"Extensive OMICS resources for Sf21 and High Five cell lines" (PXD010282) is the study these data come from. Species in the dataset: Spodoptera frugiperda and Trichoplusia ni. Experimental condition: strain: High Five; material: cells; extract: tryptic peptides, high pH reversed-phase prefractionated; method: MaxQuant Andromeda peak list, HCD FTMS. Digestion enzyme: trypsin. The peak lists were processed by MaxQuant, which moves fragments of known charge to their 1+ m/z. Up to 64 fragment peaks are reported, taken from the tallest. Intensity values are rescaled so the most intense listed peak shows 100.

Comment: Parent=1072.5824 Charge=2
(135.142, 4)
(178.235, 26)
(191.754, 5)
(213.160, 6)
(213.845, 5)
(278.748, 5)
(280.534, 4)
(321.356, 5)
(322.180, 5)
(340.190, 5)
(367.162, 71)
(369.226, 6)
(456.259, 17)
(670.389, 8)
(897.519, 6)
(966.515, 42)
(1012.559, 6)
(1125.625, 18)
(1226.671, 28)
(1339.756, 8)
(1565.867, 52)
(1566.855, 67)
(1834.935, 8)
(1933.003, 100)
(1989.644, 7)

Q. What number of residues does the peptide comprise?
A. It has 20 residues.

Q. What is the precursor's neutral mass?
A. That works out to 2143.150 Da: (m/z − 1.00728) × 2.

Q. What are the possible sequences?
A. VLPGPDPELTLDQVTISPPR (confidence 0.99)

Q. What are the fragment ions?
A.
213.160 b2
340.190 internal PEL
367.162 internal PGPD
369.226 y3
456.259 y4
670.389 y6
897.519 y8
966.515 y18(2+)
1012.559 y9
1125.625 y10
1226.671 y11
1339.756 y12
1565.867 y14
1834.935 y17

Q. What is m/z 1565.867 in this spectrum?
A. Ion y14 is the peak at m/z 1565.867: the last 14 residues (PELTLDQVTISPPR), charge 1+.

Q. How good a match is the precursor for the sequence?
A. Referenced to the computed m/z of 1072.5835, the error is -1.0 ppm.

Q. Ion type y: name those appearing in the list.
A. y3, y4, y6, y8, y9, y10, y11, y12, y14, y17 and y18.